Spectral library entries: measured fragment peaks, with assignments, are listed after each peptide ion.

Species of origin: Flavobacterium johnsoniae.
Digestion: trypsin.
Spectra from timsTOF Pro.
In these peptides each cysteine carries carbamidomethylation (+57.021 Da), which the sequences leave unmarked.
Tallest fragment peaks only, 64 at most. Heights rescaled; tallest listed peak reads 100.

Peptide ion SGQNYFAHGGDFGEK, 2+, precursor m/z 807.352
314.960 5
367.140 5
480.245 5 y4+
503.239 4
506.210 5
515.313 6
533.190 5
534.204 3
551.244 12
588.231 6
615.294 1
662.283 2 y12-H2O++
676.857 5
677.776 6
680.273 4 b6-NH3+
681.909 7
687.366 3
695.802 7
698.306 3
709.304 4
710.309 11
727.314 3
736.361 2
763.838 4 y14++
768.352 5
799.356 6
799.750 5
809.366 10
846.374 20 y8+
905.387 2 b8+
917.410 16 y9+
1002.398 6 b10-NH3+
1064.488 4 y10+
1065.883 6
1081.443 8
1116.449 7 b11-H2O+
1118.444 4
1134.446 6 b11+
1341.582 4 y12+
1452.617 13 y13-NH3+
1613.703 100 parent+
How sure: 0.99